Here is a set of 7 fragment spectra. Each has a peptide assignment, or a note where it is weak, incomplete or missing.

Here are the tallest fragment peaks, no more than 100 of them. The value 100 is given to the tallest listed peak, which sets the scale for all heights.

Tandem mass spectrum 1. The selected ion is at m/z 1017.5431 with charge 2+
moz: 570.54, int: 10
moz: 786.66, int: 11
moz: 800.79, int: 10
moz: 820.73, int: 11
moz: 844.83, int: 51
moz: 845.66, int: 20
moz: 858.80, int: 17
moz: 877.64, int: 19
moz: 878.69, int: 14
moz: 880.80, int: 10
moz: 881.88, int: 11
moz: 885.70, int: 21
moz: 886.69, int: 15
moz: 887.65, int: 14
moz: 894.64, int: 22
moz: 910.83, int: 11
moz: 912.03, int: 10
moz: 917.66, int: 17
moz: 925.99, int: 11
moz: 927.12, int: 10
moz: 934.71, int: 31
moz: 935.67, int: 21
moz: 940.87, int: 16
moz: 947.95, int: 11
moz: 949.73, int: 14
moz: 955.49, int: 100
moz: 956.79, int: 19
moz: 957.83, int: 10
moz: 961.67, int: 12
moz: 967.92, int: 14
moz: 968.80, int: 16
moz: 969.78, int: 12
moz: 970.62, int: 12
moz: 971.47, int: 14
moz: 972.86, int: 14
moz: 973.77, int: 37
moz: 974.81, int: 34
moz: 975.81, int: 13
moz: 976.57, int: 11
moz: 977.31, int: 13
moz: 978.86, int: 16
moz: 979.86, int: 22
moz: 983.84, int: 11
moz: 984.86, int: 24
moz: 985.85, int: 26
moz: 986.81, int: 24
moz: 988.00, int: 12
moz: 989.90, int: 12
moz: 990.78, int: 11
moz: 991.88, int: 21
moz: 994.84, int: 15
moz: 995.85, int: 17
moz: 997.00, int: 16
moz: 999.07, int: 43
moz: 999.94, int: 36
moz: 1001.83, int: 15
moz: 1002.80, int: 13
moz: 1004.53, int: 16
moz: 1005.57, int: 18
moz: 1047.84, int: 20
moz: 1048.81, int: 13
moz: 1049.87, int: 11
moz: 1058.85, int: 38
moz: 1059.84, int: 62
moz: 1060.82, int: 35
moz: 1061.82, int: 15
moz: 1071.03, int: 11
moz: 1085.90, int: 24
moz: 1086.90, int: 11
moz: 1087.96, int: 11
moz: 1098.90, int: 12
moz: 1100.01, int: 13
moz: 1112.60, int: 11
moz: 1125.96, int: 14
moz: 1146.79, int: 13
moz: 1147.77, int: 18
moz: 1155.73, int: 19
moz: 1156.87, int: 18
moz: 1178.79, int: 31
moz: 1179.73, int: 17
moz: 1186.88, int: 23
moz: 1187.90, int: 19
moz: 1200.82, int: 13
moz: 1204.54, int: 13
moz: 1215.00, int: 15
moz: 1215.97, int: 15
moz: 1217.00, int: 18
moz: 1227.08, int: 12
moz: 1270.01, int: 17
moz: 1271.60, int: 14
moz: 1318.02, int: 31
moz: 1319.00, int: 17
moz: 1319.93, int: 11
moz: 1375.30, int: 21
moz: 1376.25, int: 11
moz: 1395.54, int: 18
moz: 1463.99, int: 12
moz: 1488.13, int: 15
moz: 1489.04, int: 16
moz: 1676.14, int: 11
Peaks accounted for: 885.70 y8+, 984.86 y9+ +V, 1085.90 y10+ +T, 1186.88 y11+ +T, 1318.02 y12+ +M, 1488.13 y14+ +GL, 886.69 y8+ iso1, 1086.90 y10+ iso1, 1187.90 y11+ iso1, 1319.00 y12+ iso1, 1489.04 y14+ iso1
Top candidate: FGIVEGLMTTVHSLTATQK with an M+1 precursor - 40%

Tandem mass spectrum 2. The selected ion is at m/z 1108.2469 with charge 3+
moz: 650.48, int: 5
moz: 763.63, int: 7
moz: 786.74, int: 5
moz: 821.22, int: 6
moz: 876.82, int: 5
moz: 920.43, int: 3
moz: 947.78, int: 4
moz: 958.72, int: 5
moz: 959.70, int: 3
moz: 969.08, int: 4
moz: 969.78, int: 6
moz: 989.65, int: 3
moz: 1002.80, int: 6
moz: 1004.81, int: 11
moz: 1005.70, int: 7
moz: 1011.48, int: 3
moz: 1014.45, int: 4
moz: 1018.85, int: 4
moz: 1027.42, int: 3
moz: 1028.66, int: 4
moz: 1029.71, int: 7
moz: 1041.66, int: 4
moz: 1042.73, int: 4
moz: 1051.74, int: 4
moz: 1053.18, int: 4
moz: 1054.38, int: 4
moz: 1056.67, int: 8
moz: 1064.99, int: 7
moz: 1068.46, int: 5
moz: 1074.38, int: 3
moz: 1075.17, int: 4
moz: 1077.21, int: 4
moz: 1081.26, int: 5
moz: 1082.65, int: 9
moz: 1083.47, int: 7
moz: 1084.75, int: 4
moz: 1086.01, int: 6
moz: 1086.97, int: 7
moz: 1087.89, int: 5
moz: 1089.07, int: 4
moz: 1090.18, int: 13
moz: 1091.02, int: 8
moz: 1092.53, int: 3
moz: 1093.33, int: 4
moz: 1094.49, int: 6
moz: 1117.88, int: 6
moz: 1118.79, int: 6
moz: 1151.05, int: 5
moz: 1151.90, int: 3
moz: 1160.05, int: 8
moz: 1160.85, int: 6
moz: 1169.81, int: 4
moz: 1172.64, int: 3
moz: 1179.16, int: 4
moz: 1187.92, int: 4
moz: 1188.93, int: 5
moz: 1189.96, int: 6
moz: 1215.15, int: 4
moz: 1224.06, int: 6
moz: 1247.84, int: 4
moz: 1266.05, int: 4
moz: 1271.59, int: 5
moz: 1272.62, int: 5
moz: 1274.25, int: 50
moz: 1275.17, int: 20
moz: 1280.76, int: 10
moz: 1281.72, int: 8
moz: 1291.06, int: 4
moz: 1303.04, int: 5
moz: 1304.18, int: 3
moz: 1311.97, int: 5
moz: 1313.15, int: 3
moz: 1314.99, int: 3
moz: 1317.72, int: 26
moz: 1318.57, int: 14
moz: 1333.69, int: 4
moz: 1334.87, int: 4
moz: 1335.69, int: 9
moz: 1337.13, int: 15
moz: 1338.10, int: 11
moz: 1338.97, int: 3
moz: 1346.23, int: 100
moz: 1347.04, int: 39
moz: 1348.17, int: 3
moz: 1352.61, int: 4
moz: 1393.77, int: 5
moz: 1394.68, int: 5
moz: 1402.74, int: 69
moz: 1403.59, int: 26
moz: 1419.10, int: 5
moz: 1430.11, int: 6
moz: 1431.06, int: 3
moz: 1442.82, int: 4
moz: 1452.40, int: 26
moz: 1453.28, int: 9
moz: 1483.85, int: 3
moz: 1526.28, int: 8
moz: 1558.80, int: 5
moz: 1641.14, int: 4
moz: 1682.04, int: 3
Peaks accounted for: 1004.81 y10+, 1274.25 y25++, 1317.72 y26++ +S, 1346.23 y27++ +G, 1402.74 y28++ +I, 1452.40 y29++ +V, 1352.61 b14+, 1483.85 b15+ +M, 1160.05 b23++, 1280.76 b26++ +GAI, 1335.69 b14-NH3+, 1337.13 b27++ or y27-H2O++, 1005.70 y10+ iso1
Top candidate: SNAFVIGSPTLAGHMPTPIQ(deam)NALGAILSDTTAR - 50% / SNAFVIGSPTLAGHMPTPIQN(deam)ALGAILSDTTAR - 40%

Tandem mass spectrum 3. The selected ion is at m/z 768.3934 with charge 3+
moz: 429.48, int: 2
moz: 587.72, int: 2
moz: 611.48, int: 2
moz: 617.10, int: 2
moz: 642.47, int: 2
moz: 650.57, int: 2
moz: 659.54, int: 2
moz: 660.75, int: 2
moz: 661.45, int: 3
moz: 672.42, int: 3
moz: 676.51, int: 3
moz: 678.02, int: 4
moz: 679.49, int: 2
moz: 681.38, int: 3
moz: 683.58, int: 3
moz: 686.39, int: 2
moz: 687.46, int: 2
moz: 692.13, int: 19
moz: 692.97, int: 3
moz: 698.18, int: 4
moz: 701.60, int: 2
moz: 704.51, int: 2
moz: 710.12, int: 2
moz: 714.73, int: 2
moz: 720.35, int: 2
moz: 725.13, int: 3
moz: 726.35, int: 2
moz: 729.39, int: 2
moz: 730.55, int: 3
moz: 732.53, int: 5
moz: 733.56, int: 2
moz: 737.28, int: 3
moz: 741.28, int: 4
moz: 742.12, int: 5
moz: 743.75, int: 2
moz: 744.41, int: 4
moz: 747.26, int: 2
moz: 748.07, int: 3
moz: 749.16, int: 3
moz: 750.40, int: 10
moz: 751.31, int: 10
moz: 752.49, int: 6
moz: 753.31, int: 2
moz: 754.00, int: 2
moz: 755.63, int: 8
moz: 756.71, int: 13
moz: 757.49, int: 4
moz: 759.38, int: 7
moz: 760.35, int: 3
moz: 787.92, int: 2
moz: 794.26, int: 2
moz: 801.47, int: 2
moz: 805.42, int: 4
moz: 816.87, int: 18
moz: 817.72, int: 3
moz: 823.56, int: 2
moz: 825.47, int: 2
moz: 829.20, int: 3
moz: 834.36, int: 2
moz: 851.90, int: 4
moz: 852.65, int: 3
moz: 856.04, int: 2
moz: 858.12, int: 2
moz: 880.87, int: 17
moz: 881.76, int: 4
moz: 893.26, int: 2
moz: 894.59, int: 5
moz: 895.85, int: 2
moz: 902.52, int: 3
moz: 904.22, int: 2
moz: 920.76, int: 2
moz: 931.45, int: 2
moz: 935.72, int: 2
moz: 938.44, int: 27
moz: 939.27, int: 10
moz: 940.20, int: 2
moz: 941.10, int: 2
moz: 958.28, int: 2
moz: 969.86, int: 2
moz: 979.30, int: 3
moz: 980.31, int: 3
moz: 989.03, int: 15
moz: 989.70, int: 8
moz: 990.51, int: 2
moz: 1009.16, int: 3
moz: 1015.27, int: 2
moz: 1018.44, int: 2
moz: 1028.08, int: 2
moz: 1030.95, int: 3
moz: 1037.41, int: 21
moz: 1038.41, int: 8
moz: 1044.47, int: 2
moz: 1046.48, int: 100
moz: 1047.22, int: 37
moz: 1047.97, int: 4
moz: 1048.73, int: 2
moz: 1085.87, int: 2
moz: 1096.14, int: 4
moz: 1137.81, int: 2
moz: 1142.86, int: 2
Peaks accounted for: 681.38 y6+, 816.87 y16++, 938.44 y19++ +N(deam)GA, 1046.48 y21++ +DT, 672.42 b7+, 750.40 y7-H2O+, 751.31 y7-NH3+, 880.87 b18++ or y18++, 1037.41 y21-H2O++ or y21-NH3++, 752.49 y7-NH3+ iso1
Top candidate: LVDTN(deam)GAGDAFVGGFLSHLVQGK - 85%
Mods: deamidation on N5 | Explained intensity: 40%

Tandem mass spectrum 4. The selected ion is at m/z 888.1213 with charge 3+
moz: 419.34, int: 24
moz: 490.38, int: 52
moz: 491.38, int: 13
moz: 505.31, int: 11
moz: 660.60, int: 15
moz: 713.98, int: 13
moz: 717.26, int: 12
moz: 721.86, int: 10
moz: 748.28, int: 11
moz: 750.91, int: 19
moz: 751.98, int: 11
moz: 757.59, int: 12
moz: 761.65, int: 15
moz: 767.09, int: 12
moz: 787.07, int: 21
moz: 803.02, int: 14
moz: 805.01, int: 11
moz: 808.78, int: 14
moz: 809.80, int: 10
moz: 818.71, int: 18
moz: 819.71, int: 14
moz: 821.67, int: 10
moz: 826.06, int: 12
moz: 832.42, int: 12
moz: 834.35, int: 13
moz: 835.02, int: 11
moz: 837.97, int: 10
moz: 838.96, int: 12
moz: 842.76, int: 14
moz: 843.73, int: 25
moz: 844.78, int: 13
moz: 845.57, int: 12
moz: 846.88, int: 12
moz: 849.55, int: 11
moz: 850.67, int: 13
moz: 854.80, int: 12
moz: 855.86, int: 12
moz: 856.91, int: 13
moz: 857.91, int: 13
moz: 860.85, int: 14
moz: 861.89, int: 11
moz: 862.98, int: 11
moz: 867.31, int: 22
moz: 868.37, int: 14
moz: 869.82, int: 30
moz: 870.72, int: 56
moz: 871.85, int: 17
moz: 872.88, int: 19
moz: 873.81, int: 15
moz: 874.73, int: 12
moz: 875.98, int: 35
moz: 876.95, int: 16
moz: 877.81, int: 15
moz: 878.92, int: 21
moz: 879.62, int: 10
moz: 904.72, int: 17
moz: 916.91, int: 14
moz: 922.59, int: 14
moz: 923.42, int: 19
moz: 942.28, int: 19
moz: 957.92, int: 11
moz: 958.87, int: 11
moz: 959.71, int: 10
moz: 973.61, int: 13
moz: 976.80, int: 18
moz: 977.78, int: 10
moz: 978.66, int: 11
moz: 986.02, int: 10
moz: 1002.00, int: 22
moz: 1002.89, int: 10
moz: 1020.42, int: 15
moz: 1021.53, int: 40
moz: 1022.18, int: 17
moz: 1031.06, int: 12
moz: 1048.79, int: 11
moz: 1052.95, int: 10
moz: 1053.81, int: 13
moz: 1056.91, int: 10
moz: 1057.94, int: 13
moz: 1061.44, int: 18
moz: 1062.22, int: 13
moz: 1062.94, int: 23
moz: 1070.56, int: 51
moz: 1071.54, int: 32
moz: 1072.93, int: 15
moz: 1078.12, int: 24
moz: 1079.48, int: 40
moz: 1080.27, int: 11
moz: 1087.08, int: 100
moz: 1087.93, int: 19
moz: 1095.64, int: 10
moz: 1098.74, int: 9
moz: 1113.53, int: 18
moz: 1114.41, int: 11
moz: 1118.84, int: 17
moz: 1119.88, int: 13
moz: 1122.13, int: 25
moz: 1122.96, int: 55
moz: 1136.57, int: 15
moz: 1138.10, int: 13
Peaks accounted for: 419.34 y3+ +PFR, 490.38 y4+ +A, 660.60 y6+ +GI, 761.65 y7+ +T, 867.31 y17++, 717.26 b6+, 832.42 b7+ +D, 787.07 b14++, 843.73 b15++ +L, 922.59 b17++ +GT, 1122.13 b22++, 491.38 y4+ iso1
Top candidate: EM(ox)LMPVDPNATIIMLGTGTGIAPFR with an M+1 precursor - 35% / EMLM(ox)PVDPNATIIMLGTGTGIAPFR with an M+1 precursor - 20% / EMLMPVDPNATIIM(ox)LGTGTGIAPFR with an M+1 precursor - 20% / EM(ox)LMPVDPN(deam)ATIIMLGTGTGIAPFR - 10%

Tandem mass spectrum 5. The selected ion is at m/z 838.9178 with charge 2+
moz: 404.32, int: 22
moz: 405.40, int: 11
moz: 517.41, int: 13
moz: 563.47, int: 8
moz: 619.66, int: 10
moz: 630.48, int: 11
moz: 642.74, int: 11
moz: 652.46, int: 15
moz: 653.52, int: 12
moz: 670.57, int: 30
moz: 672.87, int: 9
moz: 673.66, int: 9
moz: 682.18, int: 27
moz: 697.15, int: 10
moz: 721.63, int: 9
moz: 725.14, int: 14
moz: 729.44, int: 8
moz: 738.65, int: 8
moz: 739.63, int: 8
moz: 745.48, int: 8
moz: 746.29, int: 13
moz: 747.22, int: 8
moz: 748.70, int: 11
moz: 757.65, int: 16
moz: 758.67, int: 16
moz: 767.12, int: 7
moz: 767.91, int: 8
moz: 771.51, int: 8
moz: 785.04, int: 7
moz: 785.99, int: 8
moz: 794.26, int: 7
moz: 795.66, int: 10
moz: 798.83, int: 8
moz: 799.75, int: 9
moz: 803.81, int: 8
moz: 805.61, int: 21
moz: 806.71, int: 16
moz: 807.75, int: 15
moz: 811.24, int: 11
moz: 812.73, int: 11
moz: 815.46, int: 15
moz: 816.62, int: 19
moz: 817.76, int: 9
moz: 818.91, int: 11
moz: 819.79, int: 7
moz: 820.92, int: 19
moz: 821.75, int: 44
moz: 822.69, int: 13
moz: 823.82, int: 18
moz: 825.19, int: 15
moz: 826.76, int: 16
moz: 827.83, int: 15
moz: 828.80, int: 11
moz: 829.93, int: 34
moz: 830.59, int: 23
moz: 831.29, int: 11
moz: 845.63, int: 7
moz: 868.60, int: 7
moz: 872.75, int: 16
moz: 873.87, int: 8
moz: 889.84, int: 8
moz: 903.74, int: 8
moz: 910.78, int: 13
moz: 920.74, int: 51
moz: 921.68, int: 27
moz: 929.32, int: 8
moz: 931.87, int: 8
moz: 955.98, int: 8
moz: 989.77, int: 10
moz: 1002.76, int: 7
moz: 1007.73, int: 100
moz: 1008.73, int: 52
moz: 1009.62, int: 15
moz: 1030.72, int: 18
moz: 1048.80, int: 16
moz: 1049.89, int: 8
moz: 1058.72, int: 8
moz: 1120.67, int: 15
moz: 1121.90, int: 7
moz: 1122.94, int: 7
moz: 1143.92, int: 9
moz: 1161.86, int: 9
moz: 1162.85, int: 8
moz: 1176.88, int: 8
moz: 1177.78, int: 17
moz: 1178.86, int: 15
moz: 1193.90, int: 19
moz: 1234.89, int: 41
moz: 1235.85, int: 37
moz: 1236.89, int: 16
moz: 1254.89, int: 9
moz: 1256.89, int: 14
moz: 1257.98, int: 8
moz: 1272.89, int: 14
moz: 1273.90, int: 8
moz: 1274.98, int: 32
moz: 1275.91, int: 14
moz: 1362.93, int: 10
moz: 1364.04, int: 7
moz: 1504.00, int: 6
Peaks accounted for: 619.66 y5+, 748.70 y6+ +E, 805.61 y7+ +G, 920.74 y8+ +N(deam), 1007.73 y9+ +S, 1120.67 y10+ +I, 1177.78 y11+ +G, 1234.89 y12+ +G, 1362.93 y13+ +Q, 682.18 y13++, 738.65 y14++ +I, 767.12 y15++ +G, 795.66 y16++ +G, 670.57 b8+, 757.65 b9+ +S, 872.75 b10+ +N(deam), 1058.72 b12+ +GE, 1272.89 b14+ +TI, 903.74 y8-NH3+, 1254.89 b14-H2O+, 1030.72 a12+, 829.93 precursor-H2O++, 873.87 b10+ iso1, 921.68 y8+ iso1, 1008.73 y9+ iso1, 1178.86 y11+ iso1, 1235.85 y12+ iso1, 1273.90 b14+ iso1, 1364.04 y13+ iso1
Top candidate: SGGIQGGISN(deam)GETIVMR - 98%
Mods: deamidation on N10 | Explained intensity: 43%

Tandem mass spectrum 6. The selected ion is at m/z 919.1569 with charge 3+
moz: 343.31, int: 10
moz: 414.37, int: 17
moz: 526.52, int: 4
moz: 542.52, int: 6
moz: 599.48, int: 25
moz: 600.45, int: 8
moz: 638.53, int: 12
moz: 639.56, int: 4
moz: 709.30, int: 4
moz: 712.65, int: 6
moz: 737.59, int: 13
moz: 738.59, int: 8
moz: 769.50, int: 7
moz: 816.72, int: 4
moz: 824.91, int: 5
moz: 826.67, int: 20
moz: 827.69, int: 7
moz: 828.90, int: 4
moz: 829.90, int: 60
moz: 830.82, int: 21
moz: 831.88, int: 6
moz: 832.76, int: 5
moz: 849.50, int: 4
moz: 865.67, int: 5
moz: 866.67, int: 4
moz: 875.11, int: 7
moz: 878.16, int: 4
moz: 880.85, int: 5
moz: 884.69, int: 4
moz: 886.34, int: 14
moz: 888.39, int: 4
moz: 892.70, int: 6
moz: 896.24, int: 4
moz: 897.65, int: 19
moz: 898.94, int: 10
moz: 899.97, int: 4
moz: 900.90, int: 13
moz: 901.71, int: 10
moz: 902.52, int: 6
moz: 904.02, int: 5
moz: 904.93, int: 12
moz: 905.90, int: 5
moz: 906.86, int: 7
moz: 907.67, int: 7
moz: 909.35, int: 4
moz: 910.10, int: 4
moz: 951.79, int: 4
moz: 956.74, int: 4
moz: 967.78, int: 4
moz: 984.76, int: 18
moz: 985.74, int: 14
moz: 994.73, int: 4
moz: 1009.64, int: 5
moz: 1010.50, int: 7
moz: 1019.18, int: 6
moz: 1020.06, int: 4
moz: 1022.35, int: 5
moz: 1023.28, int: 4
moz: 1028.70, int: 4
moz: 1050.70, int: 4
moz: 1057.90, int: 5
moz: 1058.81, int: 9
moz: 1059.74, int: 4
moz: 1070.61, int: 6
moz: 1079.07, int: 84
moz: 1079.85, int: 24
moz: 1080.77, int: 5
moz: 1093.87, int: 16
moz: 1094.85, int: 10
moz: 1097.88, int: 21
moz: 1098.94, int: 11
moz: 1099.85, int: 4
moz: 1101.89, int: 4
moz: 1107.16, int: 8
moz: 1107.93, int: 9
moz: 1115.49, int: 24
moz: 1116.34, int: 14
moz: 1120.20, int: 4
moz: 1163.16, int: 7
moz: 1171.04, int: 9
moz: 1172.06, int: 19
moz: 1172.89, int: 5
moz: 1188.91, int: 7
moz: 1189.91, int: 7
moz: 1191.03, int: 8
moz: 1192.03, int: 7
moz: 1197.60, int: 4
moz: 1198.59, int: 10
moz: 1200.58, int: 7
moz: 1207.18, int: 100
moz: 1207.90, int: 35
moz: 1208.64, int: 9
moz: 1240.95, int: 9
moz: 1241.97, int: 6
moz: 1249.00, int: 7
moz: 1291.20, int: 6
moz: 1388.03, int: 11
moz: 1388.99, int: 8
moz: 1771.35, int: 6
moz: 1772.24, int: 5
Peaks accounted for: 343.31 y3+ +PAR, 414.37 y4+ +A, 542.52 y5+ +Q, 599.48 y6+ +G, 712.65 y7+ +L, 826.67 y8+ +N, 897.65 y9+ +A, 984.76 y10+ +S, 1097.88 y11+ +L, 638.53 b7+, 737.59 b8+ +V, 865.67 b9+ +Q, 994.73 b10+ +E, 1093.87 b11+ +V, 1240.95 b12+ +F, 1388.03 b13+ +F, 829.90 b16++ +GN(deam)V, 1079.07 b21++, 1107.93 b22++ +G, 1172.06 b23++ +Q, 1207.18 b24++ +A, 1198.59 b24-H2O++, 600.45 y6+ iso1, 639.56 b7+ iso1, 738.59 b8+ iso1, 827.69 y8+ iso1, 985.74 y10+ iso1, 1094.85 b11+ iso1, 1098.94 y11+ iso1, 1241.97 b12+ iso1, 1388.99 b13+ iso1
Top candidate: AGIDPALVQEVFFGN(deam)VLSANLGQAPAR - 70% / AGIDPALVQ(deam)EVFFGNVLSANLGQAPAR - 5%

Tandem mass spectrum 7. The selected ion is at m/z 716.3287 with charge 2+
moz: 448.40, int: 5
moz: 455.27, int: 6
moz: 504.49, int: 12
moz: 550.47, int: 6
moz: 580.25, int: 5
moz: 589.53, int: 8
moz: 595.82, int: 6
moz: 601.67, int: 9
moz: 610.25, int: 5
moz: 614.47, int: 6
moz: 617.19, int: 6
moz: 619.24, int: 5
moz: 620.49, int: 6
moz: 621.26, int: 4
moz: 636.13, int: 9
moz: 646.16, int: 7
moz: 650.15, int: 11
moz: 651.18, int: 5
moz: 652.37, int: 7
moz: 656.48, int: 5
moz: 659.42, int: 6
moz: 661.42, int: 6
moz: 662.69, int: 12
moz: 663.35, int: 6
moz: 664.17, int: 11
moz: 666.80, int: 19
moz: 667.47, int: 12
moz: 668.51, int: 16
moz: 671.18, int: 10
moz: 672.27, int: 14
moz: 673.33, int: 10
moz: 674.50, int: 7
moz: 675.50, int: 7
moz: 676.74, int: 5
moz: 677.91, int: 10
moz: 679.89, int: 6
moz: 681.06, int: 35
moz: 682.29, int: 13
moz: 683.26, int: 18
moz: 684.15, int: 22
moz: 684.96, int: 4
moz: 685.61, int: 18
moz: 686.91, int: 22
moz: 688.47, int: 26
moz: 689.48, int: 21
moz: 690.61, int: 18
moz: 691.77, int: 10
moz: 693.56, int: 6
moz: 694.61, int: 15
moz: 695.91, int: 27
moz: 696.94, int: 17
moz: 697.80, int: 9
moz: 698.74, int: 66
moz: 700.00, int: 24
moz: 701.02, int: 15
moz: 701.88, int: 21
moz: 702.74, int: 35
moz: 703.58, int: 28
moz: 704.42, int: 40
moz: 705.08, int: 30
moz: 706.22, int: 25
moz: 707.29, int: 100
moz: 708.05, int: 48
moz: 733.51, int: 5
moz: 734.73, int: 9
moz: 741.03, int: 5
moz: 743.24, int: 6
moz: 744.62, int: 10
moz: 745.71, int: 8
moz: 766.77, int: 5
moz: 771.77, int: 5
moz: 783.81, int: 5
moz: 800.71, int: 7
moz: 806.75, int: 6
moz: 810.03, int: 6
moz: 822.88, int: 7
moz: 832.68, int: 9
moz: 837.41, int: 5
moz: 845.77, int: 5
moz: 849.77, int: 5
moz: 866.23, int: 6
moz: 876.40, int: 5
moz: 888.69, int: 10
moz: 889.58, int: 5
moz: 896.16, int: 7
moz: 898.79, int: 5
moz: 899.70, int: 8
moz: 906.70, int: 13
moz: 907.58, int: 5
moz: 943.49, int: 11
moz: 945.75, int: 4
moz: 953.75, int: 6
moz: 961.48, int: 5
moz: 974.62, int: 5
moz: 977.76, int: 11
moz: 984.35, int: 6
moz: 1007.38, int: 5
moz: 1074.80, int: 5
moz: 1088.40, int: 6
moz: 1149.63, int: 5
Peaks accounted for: none
Top candidate: unknown

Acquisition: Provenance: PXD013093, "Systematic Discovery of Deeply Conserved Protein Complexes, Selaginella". Sample: Selaginella moellendorffii. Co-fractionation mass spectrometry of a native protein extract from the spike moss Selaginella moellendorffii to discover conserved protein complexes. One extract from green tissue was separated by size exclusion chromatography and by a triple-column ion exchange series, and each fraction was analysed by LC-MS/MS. Enzyme used for proteolysis: trypsin. The instrument was Orbitrap Fusion Lumos. MS2 resolution: low (0.5 m/z tolerance).